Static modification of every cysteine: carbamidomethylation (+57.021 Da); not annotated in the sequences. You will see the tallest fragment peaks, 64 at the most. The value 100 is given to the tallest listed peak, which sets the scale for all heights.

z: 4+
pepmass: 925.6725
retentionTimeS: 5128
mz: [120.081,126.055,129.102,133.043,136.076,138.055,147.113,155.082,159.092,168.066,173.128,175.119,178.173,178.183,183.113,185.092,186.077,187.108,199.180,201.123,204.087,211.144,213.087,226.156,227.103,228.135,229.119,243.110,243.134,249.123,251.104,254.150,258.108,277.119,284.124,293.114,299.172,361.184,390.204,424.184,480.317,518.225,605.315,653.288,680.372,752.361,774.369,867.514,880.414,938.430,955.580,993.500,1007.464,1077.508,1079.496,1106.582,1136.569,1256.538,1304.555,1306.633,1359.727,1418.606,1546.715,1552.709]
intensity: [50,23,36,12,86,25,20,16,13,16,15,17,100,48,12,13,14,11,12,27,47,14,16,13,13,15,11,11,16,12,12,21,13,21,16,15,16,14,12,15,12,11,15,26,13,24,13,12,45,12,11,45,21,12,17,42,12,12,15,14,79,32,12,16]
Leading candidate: FEIINAIYEPTEEECEWKPDEEDEVSEELK, tentative
Fragment ions:
120.081: imm. F
129.102: y1-H2O
133.043: imm. C(cam)
136.076: imm. Y
147.113: y1
159.092: imm. W
249.123: a2
277.119: b2
299.172: int(INA)
390.204: b3
605.315: y5
1546.715: y13

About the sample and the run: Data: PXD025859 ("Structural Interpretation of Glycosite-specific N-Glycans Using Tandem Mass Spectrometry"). Experimental condition: organism: Mus musculus; material: brain; treatment: untreated; extract: MAX glycopeptide enrichment. Protease for the digest: trypsin. Setup: Orbitrap Fusion Lumos, HCD.